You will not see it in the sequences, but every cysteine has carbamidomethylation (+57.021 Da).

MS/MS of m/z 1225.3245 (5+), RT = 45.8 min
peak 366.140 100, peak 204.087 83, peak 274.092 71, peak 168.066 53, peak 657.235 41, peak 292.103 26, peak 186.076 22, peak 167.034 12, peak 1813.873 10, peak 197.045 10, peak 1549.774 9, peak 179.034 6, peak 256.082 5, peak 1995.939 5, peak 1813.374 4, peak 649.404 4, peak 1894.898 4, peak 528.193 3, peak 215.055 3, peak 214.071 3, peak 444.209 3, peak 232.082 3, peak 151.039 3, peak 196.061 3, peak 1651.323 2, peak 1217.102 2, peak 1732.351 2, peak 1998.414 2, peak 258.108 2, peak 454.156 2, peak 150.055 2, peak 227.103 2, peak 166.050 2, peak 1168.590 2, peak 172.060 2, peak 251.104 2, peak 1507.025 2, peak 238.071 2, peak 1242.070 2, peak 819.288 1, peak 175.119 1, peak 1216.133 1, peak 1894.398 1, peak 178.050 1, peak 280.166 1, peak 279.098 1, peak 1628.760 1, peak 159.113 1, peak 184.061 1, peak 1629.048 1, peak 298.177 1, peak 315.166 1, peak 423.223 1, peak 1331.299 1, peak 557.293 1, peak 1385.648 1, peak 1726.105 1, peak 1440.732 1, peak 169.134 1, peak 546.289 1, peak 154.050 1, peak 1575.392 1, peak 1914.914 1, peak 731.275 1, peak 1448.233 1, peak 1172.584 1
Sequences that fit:
- SVQEIQATFFYFTPN[+3226.1323]KTEDTIFLR selected as M+1 (good, 90%)
Modified residues: an N-glycan of composition HexNAc6Hex7NeuAc3 on N15
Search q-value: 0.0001
Residues the ladder does not order: S1-Q3, Q6-D19, T20-L23
Peak annotations: 159.113 is a2 | 168.066 is HexNAc-2H2O oxonium | 175.119 is y1 | 186.076 is HexNAc-H2O oxonium | 204.087 is HexNAc oxonium | 258.108 is int(QE) | 274.092 is NeuAc-H2O oxonium | 292.103 is NeuAc oxonium | 315.166 is b3 | 366.140 is HexHexNAc oxonium | 444.209 is b4 | 528.193 is Hex2HexNAc oxonium | 557.293 is b5 | 649.404 is y5 | 657.235 is HexHexNAcNeuAc oxonium | 1448.233 is Y0^2 | 1549.774 is Y1^2 | 1651.323 is Y2^2 | 1732.351 is Y3^2 | 1813.374 is Y4^2 | 1813.873 is Y4^2 M+1 | 1894.398 is Y5^2 | 1894.898 is Y5^2 M+1

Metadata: Digestion protease: trypsin. The peptide ions were fragmented by HCD.